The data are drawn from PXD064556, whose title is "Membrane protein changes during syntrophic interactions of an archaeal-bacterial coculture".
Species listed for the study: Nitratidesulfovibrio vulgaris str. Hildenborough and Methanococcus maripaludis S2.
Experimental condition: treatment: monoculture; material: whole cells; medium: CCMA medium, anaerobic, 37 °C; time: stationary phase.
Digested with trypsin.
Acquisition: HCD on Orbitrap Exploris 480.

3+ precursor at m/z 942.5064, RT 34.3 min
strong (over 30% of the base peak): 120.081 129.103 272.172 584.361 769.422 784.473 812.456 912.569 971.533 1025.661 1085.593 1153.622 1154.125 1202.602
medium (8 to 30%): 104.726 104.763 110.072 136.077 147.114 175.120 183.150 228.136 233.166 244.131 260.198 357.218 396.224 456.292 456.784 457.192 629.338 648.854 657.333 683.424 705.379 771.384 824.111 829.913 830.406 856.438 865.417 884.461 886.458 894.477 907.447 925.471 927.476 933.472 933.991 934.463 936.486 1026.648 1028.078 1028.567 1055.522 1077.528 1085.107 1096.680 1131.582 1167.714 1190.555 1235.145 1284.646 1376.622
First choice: SGVLYHNLGNFPTEEAAIKTVQAIPR
Confidence in the match: 99%
Mods: none; Elemental formula: C127H201N35O38; Bond coverage: 18 of 25
Annotation: {"784.473": "y7", "272.172": "y2", "912.569": "y8", "1154.125": "y21(2+)+i", "1202.602": "b11", "971.533": "y18(2+)", "1153.622": "y21(2+)", "584.361": "y5", "812.456": "y15(2+)", "120.081": "imm. F", "1025.661": "y9", "657.333": "b6", "1055.522": "b10", "1085.107": "y20(2+)", "884.461": "b8", "244.131": "b3", "1096.680": "y10", "936.486": "precursor-H2O(3+)", "136.077": "imm. Y", "771.384": "b7", "110.072": "imm. H", "175.120": "y1", "683.424": "y6", "1028.078": "y19(2+)", "457.192": "int(PTEE)", "1235.145": "y22(2+)", "357.218": "b4", "228.136": "int(NL)", "456.784": "y8(2+)", "865.417": "b16(2+)", "933.991": "y17-H2O(2+)", "1167.714": "y11", "456.292": "y4"}